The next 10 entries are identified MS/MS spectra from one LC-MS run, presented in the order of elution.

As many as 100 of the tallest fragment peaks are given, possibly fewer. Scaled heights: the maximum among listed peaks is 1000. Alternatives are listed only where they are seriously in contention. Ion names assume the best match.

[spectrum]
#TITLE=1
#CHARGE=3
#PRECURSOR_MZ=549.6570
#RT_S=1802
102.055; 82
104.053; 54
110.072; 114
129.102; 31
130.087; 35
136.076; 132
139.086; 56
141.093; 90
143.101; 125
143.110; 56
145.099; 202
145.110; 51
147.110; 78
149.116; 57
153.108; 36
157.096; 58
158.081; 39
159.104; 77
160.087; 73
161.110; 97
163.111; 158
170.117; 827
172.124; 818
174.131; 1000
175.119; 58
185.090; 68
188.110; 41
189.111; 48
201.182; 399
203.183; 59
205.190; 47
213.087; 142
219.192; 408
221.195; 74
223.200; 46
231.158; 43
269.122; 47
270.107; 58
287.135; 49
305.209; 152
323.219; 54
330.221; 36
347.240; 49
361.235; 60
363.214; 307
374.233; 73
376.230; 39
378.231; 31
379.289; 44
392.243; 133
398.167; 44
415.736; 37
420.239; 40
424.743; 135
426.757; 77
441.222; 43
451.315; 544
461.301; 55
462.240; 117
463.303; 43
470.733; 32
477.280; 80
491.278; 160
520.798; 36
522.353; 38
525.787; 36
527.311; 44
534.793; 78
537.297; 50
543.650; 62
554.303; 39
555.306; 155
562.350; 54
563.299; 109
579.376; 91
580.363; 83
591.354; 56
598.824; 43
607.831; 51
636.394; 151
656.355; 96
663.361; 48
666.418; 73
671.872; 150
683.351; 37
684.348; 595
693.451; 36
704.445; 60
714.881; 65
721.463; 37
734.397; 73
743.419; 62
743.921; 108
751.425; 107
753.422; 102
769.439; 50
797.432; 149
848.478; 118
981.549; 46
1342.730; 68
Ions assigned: imm E at 102.06, imm M at 104.05, b1(2+) at 231.16, b3(2+) at 361.24, b4(2+) at 426.76, y1 at 451.32, b5(2+) at 491.28, y2 at 522.35, b6-18(2+) at 525.79, b6(2+) at 534.79, precursor-18(3+) at 543.65, b7-18(2+) at 554.30, y3-17 at 562.35, b7(2+) at 563.30, y3 at 579.38, b2-17 at 591.35, b8(2+) at 598.82, y4 at 666.42, b3-17 at 704.45, b3 at 721.46, b5 at 981.55
Peptide matches:
  (+304.21)-RFIMESGAK(+304.21), confident
PTMs: an iTRAQ 8-plex tag on the N-terminus and an iTRAQ 8-plex tag on K9; Intensity explained: 16%; Cleavages seen: 7 of 8; Termini: one end was not made by the enzyme

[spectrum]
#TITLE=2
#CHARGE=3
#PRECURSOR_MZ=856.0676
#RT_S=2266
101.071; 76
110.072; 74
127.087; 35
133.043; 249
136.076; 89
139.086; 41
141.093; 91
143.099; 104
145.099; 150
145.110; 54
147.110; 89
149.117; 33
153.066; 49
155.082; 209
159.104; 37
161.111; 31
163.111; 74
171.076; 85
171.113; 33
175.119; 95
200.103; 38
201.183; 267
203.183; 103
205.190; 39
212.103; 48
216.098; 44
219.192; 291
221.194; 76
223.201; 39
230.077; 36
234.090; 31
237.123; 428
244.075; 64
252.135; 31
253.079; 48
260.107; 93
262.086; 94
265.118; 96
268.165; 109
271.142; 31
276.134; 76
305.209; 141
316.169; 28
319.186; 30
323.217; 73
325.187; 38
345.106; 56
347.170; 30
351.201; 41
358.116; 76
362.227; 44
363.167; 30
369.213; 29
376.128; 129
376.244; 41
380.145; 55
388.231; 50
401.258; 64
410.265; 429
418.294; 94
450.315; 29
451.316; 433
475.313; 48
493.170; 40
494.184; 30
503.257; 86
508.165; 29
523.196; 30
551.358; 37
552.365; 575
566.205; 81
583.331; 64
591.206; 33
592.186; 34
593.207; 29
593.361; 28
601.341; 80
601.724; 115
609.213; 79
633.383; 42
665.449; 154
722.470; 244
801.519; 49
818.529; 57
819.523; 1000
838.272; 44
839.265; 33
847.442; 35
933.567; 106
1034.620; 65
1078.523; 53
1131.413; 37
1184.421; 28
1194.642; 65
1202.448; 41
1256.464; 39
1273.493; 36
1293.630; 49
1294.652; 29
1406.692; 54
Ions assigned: imm Q at 101.07, int. PG-28 at 127.09, imm C(cam) at 133.04, imm Y at 136.08, int. PG at 155.08, int. AV at 171.11, int. QA at 200.10, int. NP at 212.10, int. TN at 216.10, int. DN at 230.08, int. C(+57.02)T-28 at 234.09, a2 at 237.12, int. C(+57.02)T-18 at 244.08, int. VC(+57.02) at 260.11, int. C(+57.02)T at 262.09, b2 at 265.12, int. PGL at 268.17, int. QAA at 271.14, int. FQ at 276.13, int. DND at 345.11, int. FQA at 347.17, int. C(+57.02)TN-18 at 358.12, int. SFQ at 363.17, int. PGLT at 369.21, int. C(+57.02)TN at 376.13, b3 at 380.15, y5-18(2+) at 401.26, y5(2+) at 410.27, y1 at 451.32, b4 at 494.18, int. YDND at 508.17, int. C(+57.02)SFQ at 523.20, y2 at 552.37, b5-18 at 591.21, b5-17 at 592.19, b5 at 609.21, y3 at 665.45, y4 at 722.47, y5-18 at 801.52, y5 at 819.52, b7-18 at 838.27, y13-17(2+) at 847.44, y6 at 933.57, y7 at 1034.62, b9 at 1131.41, b10-18 at 1184.42, y8 at 1194.64, b10 at 1202.45
Peptide matches:
  TYDNDC(+57.02)SFQAAVC(+57.02)TNPGLTK(+304.21), confident
PTMs: carbamidomethylation on C6, carbamidomethylation on C13 and an iTRAQ 8-plex tag on K20; Intensity explained: 63%; Cleavages seen: 14 of 19

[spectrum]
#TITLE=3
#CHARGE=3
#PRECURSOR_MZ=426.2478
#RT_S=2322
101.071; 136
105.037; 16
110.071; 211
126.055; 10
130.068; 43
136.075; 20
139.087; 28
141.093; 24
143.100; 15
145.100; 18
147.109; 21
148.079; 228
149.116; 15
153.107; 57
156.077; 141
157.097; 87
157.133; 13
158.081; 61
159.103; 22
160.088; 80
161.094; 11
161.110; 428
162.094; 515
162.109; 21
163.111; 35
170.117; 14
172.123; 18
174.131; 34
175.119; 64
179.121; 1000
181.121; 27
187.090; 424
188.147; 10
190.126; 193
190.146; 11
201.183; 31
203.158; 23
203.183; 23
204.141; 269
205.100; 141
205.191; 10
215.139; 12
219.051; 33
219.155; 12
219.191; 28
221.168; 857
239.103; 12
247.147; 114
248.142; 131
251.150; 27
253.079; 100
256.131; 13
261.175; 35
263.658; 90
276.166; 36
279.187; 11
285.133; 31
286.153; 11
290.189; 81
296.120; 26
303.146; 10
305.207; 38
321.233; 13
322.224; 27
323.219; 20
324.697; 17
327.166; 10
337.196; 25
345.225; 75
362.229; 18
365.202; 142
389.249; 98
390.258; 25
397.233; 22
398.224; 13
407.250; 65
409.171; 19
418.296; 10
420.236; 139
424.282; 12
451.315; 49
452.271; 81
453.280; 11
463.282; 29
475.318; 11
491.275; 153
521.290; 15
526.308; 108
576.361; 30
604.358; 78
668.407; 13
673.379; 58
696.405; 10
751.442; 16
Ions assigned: imm H at 110.07, y1 at 175.12, y4(2+) at 263.66, y2 at 276.17, y5(2+) at 337.20, y3 at 389.25, b1 at 420.24, a2 at 463.28, b2 at 491.28, y4 at 526.31, a3 at 576.36, b3 at 604.36, y5 at 673.38
Peptide matches:
  (+304.21)-DALFHLTR, fairly confident
PTMs: an iTRAQ 8-plex tag on the N-terminus; Intensity explained: 15%; Cleavages seen: 7 of 7; Termini: one end was not made by the enzyme

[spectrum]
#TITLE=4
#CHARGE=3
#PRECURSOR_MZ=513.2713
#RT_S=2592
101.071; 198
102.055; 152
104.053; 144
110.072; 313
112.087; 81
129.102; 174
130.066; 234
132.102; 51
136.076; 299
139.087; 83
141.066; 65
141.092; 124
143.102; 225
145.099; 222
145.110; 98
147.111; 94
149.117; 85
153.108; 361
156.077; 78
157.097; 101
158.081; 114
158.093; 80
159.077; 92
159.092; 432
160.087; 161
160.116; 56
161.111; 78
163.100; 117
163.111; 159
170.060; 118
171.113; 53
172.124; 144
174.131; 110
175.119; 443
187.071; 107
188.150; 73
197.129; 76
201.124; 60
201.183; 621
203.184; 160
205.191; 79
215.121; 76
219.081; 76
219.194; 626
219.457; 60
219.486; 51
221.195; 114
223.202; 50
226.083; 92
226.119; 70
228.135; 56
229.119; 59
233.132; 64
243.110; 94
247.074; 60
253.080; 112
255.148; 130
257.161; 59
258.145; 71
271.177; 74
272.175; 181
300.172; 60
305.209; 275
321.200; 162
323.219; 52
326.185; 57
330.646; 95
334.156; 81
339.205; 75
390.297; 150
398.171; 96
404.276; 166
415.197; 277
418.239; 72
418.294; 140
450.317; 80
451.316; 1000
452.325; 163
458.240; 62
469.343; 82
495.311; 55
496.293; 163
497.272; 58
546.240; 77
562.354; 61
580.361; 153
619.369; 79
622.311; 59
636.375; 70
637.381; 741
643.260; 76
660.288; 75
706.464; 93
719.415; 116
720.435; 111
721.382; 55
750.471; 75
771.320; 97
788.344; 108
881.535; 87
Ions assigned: imm Q at 101.07, imm E at 102.06, imm M at 104.05, imm W at 159.09, a2 at 272.18, b2 at 300.17, b3 at 415.20, y1 at 451.32, b4 at 546.24, y2-18 at 562.35, y2 at 580.36, y3-18 at 619.37, y3 at 637.38, b5-17 at 643.26, b5 at 660.29, y4 at 750.47, b6-17 at 771.32, b6 at 788.34
Peptide matches:
  WLDMNQLGEK(+304.21), confident
PTMs: an iTRAQ 8-plex tag on K10; Intensity explained: 28%; Cleavages seen: 8 of 9

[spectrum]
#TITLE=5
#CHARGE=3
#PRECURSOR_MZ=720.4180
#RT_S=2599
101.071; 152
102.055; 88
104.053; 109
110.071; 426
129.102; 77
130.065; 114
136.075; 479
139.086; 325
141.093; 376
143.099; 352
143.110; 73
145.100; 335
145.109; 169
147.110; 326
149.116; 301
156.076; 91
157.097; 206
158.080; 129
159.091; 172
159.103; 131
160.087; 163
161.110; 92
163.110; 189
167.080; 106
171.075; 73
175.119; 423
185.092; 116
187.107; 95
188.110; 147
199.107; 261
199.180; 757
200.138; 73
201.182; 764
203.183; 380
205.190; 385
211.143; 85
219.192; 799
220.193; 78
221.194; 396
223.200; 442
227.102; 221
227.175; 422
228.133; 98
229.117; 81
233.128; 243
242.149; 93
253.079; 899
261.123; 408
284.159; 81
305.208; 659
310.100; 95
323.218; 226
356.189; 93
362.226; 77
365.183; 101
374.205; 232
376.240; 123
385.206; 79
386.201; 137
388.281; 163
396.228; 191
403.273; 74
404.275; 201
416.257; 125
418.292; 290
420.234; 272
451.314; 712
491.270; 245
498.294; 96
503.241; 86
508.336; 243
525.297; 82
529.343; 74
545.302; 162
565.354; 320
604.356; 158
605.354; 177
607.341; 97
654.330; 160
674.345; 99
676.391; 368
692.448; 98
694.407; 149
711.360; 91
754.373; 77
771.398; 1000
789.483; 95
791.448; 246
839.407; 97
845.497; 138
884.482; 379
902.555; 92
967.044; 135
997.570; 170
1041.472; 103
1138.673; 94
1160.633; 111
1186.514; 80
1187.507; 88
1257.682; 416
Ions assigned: imm Q at 101.07, imm E at 102.06, imm Y at 136.08, y1 at 175.12, a2 at 199.18, b2 at 227.18, int. LAG at 242.15, int. PYI at 374.21, y6(2+) at 386.20, y3 at 416.26, y4 at 545.30, int. GDK(+304.21) at 605.35, y5 at 674.35, int. AGDK(+304.21) at 676.39, y6-17 at 754.37, y6 at 771.40, y11(2+) at 845.50, y7 at 884.48, b6 at 902.56, y14(2+) at 967.04, y8 at 997.57, y9 at 1160.63, y10 at 1257.68
Peptide matches:
  ILAGDK(+304.21)PYILPEELQR, confident
PTMs: an iTRAQ 8-plex tag on K6; Intensity explained: 27%; Cleavages seen: 11 of 15

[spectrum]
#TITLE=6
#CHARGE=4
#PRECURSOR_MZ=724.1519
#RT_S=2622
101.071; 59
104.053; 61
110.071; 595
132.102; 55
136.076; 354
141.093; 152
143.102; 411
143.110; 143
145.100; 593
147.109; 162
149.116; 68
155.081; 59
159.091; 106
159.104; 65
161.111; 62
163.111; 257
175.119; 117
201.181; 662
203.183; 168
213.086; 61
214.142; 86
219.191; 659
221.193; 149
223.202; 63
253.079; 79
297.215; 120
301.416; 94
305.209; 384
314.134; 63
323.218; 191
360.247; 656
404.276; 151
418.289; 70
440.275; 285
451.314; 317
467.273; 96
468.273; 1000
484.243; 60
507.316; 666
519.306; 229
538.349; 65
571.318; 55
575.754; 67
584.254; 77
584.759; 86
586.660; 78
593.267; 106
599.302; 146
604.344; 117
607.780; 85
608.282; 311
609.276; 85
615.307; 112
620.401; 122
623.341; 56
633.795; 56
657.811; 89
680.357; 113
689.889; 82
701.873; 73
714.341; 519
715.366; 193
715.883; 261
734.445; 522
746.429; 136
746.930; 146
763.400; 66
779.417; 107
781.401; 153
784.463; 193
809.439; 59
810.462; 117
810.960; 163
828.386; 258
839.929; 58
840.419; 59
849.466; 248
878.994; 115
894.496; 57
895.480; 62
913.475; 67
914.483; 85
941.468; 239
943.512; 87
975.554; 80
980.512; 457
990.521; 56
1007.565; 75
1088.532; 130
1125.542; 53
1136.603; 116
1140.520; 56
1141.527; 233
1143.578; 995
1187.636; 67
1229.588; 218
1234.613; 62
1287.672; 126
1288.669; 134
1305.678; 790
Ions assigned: imm Q at 101.07, imm H at 110.07, imm Y at 136.08, a1 at 440.28, y1 at 451.31, b1 at 468.27, b3 at 680.36, y9(2+) at 689.89, y10(2+) at 746.43, y10(2+) M+1 at 746.93, b4-18 at 763.40, b4 at 781.40, y11(2+) at 810.46, y11(2+) M+1 at 810.96, y12(2+) at 878.99, b5 at 894.50, y13(2+) at 943.51, b6 at 1007.57, b7 at 1136.60
Peptide matches:
  (+304.21)-YPDTILEHQIQVRPFNADK(+304.21) with an M+1 precursor, confident
PTMs: an iTRAQ 8-plex tag on the N-terminus and an iTRAQ 8-plex tag on K19; Intensity explained: 21%; Cleavages seen: 10 of 18

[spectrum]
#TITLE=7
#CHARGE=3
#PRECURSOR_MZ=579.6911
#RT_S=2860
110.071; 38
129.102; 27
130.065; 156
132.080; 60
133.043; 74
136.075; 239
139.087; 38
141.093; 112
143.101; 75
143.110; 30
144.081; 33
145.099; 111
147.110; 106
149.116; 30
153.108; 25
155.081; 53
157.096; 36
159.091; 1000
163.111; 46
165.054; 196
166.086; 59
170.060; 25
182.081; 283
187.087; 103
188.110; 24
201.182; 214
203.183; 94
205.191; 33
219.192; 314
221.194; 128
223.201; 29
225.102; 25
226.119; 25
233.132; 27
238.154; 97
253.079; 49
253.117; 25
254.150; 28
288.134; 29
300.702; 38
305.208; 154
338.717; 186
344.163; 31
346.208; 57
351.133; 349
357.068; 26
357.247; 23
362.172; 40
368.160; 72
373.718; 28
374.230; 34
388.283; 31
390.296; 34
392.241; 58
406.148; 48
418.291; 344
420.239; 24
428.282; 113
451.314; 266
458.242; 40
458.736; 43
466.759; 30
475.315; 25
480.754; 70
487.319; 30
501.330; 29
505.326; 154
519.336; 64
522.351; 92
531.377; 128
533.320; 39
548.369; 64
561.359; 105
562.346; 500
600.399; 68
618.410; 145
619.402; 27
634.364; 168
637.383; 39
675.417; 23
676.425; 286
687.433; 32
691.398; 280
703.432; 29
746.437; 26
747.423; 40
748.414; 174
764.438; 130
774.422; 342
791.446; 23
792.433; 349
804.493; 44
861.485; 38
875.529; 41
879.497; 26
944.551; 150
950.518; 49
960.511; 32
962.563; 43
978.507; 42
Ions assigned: imm C(cam) at 133.04, int. PGA at 226.12, int. VPG at 254.15, y4(2+) at 338.72, a1 at 390.30, b1 at 418.29, y1 at 451.31, int. LC(+57.02)IA at 458.24, y2-17 at 505.33, y2 at 522.35, b2 at 531.38, y3-18 at 561.36, y3-17 at 562.35, y4 at 676.43, b3 at 691.40, b4 at 804.49, b5 at 875.53, b6-18 at 944.55, b6 at 962.56
Peptide matches:
  (+304.21)-LLC(+57.02)IASVPGAK(+304.21), confident
PTMs: an iTRAQ 8-plex tag on the N-terminus, carbamidomethylation on C3 and an iTRAQ 8-plex tag on K11; Intensity explained: 28%; Cleavages seen: 9 of 10; Termini: one end was not made by the enzyme

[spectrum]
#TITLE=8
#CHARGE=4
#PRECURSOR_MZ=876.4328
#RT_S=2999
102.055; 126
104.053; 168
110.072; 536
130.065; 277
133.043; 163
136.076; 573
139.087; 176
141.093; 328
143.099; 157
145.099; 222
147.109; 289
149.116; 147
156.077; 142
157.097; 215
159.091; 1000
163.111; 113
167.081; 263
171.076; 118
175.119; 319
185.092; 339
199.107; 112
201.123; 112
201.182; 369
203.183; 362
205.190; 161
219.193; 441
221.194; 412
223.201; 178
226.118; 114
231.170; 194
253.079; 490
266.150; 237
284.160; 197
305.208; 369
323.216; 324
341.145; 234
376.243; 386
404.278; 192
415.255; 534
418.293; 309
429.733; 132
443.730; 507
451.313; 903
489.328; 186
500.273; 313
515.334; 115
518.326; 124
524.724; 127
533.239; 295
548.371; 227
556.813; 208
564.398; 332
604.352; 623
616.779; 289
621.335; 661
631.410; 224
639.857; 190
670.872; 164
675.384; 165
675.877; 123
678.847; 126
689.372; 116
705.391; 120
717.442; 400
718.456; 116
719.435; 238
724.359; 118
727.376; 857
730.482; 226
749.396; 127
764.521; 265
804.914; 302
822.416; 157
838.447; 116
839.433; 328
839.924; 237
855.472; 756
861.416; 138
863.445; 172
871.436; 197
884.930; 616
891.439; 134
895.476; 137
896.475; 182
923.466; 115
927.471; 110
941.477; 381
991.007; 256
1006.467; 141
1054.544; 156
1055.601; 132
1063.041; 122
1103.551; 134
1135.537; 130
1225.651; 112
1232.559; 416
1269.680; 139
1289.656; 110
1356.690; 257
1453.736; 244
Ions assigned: imm E at 102.06, imm H at 110.07, imm C(cam) at 133.04, imm W at 159.09, y2 at 231.17, int. PSV-18 at 266.15, int. PSV at 284.16, b1 at 376.24, y4 at 415.26, b2 at 489.33, b3 at 604.35, b10(2+) at 639.86, b11(2+) at 675.38, b4 at 717.44, b14(2+) at 804.91, b15(2+) at 884.93, b16(2+) at 941.48, b17(2+) at 991.01, b19(2+) at 1063.04, y12 at 1135.54
Peptide matches:
  (+304.21)-AIDIPAQGHAASGDC(+57.02)IVSGWGTTSEGGSTPSVL, fairly confident
PTMs: an iTRAQ 8-plex tag on the N-terminus and carbamidomethylation on C15; Intensity explained: 26%; Cleavages seen: 14 of 32; Termini: one end was not made by the enzyme

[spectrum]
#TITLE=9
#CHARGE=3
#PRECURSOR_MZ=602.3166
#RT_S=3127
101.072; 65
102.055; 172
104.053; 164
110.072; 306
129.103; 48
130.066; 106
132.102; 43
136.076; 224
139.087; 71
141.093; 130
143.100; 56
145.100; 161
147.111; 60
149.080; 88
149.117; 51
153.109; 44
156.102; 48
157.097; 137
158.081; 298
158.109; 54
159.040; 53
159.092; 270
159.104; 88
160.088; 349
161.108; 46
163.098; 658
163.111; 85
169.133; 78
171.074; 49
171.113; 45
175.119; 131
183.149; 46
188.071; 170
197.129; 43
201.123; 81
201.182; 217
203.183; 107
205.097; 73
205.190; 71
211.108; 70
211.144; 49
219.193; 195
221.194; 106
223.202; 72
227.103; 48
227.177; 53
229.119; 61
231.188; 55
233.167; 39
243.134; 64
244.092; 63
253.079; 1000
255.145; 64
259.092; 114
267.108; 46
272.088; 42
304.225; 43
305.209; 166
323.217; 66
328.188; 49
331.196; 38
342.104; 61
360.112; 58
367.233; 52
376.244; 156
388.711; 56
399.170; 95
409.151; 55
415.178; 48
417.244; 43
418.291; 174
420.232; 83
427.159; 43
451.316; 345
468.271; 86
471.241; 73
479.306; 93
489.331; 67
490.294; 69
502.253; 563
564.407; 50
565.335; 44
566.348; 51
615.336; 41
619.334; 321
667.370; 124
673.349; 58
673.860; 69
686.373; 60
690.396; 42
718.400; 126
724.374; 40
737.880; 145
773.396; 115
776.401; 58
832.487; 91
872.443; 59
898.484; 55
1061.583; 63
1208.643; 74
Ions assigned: imm E at 102.06, imm H at 110.07, y4 at 331.20, b1 at 376.24, b2 at 490.29, b3 at 619.33, b9(2+) at 673.35, b4 at 718.40, b10(2+) at 737.88, b11(2+) at 773.40, b7 at 1061.58, b8 at 1208.64
Peptide matches:
  (+304.21)-ANEVITEFHEAVAA, fairly confident
PTMs: an iTRAQ 8-plex tag on the N-terminus; Intensity explained: 14%; Cleavages seen: 9 of 13; Termini: one end was not made by the enzyme

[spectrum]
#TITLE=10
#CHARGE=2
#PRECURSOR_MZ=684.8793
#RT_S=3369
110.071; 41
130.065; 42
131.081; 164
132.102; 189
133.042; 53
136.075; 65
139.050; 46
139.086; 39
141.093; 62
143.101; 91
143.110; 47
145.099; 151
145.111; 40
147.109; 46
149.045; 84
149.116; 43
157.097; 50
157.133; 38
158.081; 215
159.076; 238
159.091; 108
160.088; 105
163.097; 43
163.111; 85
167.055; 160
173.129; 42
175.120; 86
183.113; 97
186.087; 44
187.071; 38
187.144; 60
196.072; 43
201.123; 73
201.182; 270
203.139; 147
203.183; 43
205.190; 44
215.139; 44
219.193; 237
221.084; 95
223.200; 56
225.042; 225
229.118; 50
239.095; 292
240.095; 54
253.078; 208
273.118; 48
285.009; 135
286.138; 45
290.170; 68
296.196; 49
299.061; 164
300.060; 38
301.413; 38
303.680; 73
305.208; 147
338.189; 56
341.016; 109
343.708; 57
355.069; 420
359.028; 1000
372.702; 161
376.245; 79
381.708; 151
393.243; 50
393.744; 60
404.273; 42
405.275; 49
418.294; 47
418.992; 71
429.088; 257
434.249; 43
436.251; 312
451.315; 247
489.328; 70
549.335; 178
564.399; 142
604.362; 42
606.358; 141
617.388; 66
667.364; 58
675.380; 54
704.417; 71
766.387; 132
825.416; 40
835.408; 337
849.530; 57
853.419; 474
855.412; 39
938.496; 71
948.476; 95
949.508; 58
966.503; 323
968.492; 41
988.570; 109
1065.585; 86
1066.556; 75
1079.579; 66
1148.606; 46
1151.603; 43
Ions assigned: y1 at 132.10, imm C(cam) at 133.04, y2 at 203.14, y3 at 290.17, b1 at 436.25, b2 at 549.34, b3 at 606.36, b4 at 766.39, b5-18 at 835.41, b5 at 853.42, b6 at 966.50, b7 at 1079.58, b8-18 at 1148.61
Peptide matches:
  (+304.21)-MIGC(+57.02)SIISAL, confident
PTMs: an iTRAQ 8-plex tag on the N-terminus and carbamidomethylation on C4; Intensity explained: 22%; Cleavages seen: 9 of 9; Termini: one end was not made by the enzyme

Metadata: Sample from Penaeus vannamei. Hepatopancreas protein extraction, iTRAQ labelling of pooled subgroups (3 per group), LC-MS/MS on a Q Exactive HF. Conditions of this sample: material: hepatopancreas; treatment: white spot syndrome virus infection; time: 12 h post infection. Digestion protease: trypsin. Data were collected on Q Exactive HF.